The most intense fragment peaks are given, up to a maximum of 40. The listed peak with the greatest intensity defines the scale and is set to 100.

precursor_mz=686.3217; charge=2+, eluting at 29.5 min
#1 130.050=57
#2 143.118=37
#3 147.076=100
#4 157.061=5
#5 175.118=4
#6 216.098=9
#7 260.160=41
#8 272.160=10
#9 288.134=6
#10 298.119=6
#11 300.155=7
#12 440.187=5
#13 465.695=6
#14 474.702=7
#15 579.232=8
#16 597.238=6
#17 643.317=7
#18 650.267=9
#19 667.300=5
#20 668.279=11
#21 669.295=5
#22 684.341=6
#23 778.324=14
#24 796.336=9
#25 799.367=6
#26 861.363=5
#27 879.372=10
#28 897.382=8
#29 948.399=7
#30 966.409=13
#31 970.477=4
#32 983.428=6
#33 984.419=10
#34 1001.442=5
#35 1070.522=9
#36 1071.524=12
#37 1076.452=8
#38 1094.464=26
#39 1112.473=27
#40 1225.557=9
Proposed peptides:
1. EWGSHAQTSQIQ, confident
Modified residues: none | Chemical formula: C58H86N18O21 | Calculated monoisotopic mass: 1370.6215 Da | Explained intensity: 70% | Bond coverage: 7 of 11 | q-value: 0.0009 | Precursor neutral mass: 1370.629 Da | Order not shown by the fragments: E1-H5
What each peak is:
#1 130.050=57 [y1-NH3]
#2 143.118=37 [?]
#3 147.076=100 [y1]
#4 157.061=5 [?]
#5 175.118=4 [?]
#6 216.098=9 [internal SQ]
#7 260.160=41 [y2]
#8 272.160=10 [?]
#9 288.134=6 [a2]
#10 298.119=6 [b2-H2O]
#11 300.155=7 [?]
#12 440.187=5 [b8-H2O^2+]
#13 465.695=6 [?]
#14 474.702=7 [?]
#15 579.232=8 [b5-H2O]
#16 597.238=6 [b5]
#17 643.317=7 [?]
#18 650.267=9 [b6-H2O]
#19 667.300=5 [?]
#20 668.279=11 [b6]
#21 669.295=5 [?]
#22 684.341=6 [?]
#23 778.324=14 [b7-H2O]
#24 796.336=9 [b7]
#25 799.367=6 [?]
#26 861.363=5 [?]
#27 879.372=10 [b8-H2O]
#28 897.382=8 [b8]
#29 948.399=7 [?]
#30 966.409=13 [b9-H2O]
#31 970.477=4 [?]
#32 983.428=6 [?]
#33 984.419=10 [b9]
#34 1001.442=5 [?]
#35 1070.522=9 [?]
#36 1071.524=12 [?]
#37 1076.452=8 [?]
#38 1094.464=26 [b10-H2O]
#39 1112.473=27 [b10]
#40 1225.557=9 [b11]

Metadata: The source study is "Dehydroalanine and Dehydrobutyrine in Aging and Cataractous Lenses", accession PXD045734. Species sampled: Homo sapiens. Sample conditions: material: lens fiber cells; extract: urea-insoluble fraction; lens region: inner nucleus. Proteolytic enzyme: trypsin. Spectra were recorded on Q Exactive using HCD fragmentation.